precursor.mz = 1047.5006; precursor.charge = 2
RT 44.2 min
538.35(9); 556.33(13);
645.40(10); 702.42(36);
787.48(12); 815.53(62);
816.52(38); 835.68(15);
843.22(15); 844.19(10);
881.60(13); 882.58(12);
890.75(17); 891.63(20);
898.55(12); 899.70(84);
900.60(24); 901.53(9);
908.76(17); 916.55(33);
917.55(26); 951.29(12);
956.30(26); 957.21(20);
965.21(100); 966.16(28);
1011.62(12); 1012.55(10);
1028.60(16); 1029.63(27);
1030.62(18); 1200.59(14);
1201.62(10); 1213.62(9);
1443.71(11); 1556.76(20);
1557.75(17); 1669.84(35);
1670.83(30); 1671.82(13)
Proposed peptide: IYHLPQEFGDQDILQMF
Chance of being right: 50%
Close rivals: IYHLPQEFGDQDLLQMF (confidence 50%)
These differ only by I and L, which have the same mass.
Measured neutral mass: 2092.987 Da
Fragment assignments, assuming the first: 538.35 = y4, 835.68 = b14++, 881.60 = b7, 899.70 = b15++, 965.21 = b16++, 1011.62 = b8-NH3, 1028.60 = b8, 1200.59 = b10, 1201.62 = b10 isotope, 1213.62 = y10, 1443.71 = b12, 1556.76 = b13, 1557.75 = b13 isotope, 1669.84 = b14, 1670.83 = b14 isotope

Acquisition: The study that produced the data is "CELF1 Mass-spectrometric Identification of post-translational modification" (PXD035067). Taxonomy: Homo sapiens. Sample details: strain: MCF-10A; material: cells, GFP-CELF1 immunoprecipitate gel band; genotype: overexpression of GFP-tagged wild-type CELF1; extract: chymotrypsin digest. Enzyme used for proteolysis: chymotrypsin. Peptides were fragmented with CID and the spectra were recorded on Orbitrap Fusion Lumos. Fragment tolerance: 0.5 m/z.